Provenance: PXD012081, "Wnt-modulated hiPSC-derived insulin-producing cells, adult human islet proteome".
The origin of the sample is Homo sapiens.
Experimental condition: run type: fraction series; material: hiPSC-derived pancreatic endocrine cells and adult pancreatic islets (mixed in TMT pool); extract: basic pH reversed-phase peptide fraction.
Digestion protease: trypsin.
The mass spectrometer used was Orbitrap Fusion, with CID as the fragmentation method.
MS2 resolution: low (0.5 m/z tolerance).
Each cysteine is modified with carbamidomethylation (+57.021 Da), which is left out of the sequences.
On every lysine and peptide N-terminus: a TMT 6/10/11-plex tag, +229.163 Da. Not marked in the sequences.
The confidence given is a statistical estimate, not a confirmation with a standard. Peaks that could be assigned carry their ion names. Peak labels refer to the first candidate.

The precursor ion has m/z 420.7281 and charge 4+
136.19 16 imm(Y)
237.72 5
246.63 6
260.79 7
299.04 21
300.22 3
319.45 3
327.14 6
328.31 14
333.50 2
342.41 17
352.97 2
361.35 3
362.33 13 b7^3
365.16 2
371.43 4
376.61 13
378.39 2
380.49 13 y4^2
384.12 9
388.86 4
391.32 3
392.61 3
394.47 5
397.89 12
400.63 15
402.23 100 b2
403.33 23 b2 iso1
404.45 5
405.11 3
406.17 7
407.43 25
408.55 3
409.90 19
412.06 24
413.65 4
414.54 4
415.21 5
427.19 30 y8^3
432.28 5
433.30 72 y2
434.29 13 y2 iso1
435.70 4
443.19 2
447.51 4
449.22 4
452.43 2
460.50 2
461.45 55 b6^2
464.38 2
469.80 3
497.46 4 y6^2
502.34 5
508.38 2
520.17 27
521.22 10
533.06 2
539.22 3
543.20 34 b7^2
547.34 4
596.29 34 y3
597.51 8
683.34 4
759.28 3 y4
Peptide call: GDERPHYYGK (firm, 99%)
PTMs: only the fixed ones
Formula: C70[13C]8H116N18[15N]2O21
Protein match: Choline transporter-like protein 2 (SLC44A2, Q8IWA5)
Protein positions: 2-11
Taxon: Homo sapiens
Residues whose order the peaks leave open: G1-D2, E3-R4, P5-H6, G9-K10